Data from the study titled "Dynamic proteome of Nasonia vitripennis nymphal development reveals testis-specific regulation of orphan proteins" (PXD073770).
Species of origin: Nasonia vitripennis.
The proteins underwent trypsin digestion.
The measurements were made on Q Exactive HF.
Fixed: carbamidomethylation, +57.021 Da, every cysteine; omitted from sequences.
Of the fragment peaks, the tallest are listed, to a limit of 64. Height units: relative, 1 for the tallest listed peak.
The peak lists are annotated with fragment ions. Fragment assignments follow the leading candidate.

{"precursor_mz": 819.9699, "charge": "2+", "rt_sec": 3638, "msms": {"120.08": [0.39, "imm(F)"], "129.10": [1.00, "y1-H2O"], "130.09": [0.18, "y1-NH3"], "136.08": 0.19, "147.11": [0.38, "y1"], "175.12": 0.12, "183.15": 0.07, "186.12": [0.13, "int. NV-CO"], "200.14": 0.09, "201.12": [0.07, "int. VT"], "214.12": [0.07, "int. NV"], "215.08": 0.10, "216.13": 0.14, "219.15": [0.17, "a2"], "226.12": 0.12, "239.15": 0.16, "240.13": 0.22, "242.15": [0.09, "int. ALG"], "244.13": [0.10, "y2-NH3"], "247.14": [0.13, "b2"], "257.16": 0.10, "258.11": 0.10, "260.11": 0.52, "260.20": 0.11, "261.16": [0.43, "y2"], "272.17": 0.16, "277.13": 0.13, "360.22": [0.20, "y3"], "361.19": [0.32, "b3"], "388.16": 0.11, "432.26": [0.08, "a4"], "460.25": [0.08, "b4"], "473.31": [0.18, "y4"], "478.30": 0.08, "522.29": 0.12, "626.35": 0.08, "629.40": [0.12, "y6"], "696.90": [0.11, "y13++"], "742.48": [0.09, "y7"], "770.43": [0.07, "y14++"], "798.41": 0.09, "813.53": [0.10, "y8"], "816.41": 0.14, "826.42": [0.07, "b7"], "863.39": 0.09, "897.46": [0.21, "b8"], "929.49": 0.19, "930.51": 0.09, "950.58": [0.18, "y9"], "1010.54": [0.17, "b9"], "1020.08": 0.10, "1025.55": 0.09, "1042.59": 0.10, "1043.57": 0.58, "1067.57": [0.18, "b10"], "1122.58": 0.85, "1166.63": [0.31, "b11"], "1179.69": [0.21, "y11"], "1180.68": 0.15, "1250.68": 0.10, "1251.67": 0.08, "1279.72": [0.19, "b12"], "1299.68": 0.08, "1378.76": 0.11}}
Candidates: {"VFNVTQHALGVIVNK": 0.99}
Modified residues: none | Elemental formula: C75H123N21O20 | Monoisotopic mass: 1637.9253 Da | Precursor error: -0.0 ppm | Matched intensity: 52% | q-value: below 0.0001 | Organism: Nasonia vitripennis
Probable co-eluting peptide: SDSKPTTVLLQEIPLQKDSVEK, charge 3, m/z 819.11; its peaks: 816.41 [b8], 929.49 [b9], 1043.57 [y9], 1299.68 [b12]